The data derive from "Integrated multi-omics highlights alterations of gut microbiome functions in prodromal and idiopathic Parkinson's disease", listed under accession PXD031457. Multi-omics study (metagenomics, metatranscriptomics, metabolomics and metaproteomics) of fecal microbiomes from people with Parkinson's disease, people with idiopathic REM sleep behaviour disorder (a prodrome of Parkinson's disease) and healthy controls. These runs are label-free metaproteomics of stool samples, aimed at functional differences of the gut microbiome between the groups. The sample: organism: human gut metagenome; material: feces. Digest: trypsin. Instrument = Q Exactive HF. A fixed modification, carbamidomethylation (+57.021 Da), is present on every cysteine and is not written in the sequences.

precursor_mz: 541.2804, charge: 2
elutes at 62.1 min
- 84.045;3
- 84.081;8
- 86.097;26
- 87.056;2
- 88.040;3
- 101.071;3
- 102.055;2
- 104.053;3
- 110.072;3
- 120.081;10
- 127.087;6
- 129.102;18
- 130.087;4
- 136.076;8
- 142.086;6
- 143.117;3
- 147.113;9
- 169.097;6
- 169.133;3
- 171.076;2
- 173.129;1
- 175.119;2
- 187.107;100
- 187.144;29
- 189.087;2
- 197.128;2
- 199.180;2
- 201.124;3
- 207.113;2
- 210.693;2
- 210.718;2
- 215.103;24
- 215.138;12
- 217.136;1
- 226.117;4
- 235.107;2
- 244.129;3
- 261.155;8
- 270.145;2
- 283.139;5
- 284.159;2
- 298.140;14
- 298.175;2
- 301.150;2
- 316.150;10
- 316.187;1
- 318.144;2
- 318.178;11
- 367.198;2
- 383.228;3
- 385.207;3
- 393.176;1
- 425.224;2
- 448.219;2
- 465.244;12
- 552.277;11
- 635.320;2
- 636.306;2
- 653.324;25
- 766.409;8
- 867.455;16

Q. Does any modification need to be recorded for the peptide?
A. Modifications to report: none.

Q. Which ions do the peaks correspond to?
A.
mz,ion
147.113,y1 +K
261.155,y2 +N
318.178,y3 +G
465.244,y4 +F
552.277,y5 +S
653.324,y6 +T
766.409,y7 +L
867.455,y8 +T
215.103,b2 +DV
316.150,b3 +T
129.102,y1-H2O
130.087,y1-NH3
244.129,y2-NH3
301.150,y3-NH3
448.219,y4-NH3
635.320,y6-H2O
425.224,y8-H2O++
298.140,b3-H2O
88.040,a1
187.107,a2
171.076,int. TS-H2O
173.129,int. VT-CO
187.144,int. TL-CO
189.087,int. TS
197.128,int. TL-H2O
201.124,int. VT
207.113,int. SF-CO
215.138,int. TL
235.107,int. SF
298.175,int. TLT-H2O
316.187,int. TLT
393.176,int. TSFG
84.081,imm. K-NH3
86.097,imm. L/I
87.056,imm. N
120.081,imm. F

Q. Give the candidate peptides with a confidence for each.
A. DVTLTSFGNK
Confidence: 0.99

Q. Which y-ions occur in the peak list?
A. y1, y2, y3, y4, y5, y6, y7 and y8.

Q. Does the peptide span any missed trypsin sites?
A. There are none.